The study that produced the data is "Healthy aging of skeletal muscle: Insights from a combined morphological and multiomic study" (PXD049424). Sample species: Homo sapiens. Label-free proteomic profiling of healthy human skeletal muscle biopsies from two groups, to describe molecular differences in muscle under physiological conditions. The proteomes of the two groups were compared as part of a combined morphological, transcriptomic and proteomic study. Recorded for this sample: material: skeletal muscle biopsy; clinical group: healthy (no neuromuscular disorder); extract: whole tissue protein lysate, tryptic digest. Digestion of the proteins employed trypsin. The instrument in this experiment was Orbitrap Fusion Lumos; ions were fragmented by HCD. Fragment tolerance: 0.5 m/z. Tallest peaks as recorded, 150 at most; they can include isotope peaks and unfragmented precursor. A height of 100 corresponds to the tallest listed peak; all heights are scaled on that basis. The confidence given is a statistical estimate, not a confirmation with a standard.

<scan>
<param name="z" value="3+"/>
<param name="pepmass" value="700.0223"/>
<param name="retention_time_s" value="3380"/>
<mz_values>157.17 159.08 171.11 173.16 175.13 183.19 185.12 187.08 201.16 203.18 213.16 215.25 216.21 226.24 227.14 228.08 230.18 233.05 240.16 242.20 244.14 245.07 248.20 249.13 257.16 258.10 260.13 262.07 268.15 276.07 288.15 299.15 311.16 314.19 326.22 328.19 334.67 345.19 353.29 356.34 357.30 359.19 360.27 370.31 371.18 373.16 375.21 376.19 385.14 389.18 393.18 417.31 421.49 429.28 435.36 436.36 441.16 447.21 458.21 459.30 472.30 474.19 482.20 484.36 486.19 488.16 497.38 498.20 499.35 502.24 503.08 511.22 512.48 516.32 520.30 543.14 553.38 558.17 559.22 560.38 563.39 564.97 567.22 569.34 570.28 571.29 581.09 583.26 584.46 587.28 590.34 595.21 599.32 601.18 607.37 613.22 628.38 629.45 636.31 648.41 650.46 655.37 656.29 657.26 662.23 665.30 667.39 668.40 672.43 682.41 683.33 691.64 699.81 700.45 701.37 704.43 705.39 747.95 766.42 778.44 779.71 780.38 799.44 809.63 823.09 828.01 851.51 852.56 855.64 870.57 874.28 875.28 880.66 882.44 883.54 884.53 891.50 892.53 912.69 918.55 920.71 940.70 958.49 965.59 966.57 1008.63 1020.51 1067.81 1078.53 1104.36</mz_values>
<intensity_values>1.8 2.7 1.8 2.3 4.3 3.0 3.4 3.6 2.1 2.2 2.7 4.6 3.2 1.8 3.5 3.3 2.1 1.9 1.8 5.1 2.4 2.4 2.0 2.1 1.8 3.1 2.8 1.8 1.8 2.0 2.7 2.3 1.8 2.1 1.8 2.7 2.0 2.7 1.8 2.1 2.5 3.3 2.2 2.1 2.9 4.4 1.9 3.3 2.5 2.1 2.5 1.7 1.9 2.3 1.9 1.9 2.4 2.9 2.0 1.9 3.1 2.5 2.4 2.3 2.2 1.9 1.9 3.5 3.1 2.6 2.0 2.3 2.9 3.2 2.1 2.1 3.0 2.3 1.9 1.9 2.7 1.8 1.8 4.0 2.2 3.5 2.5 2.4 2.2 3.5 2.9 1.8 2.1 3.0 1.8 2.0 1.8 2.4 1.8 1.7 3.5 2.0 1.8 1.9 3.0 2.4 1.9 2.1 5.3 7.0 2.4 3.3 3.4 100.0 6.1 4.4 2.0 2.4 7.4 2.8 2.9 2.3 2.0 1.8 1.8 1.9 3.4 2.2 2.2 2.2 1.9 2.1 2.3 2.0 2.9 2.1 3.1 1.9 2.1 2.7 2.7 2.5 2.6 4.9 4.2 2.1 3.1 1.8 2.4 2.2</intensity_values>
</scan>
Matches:
1) IQEKC[+47.9847]QLEINFNTLQTK (highly likely)
Precursor error: +1.8 ppm
Bonds covered: 11 of 16
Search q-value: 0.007
Source protein: Alpha-actinin-3 (ACTN3, Q08043)
Measured neutral mass: 2097.045 Da
Order not shown by the fragments: I1-Q2, K4-Q6, T13-L14, T16-K17
Peak assignments:
- y2-H2O, 230.18
- b2, 242.20
- y2, 248.20
- b3, 371.18
- y3, 376.19
- y5, 590.34
- y6, 704.43
- y6 iso1, 705.39
- b6, 778.44
- y7, 851.51
- y7 iso1, 852.56
- b7, 891.50
- b7 iso1, 892.53
- y8, 965.59
- b8, 1020.51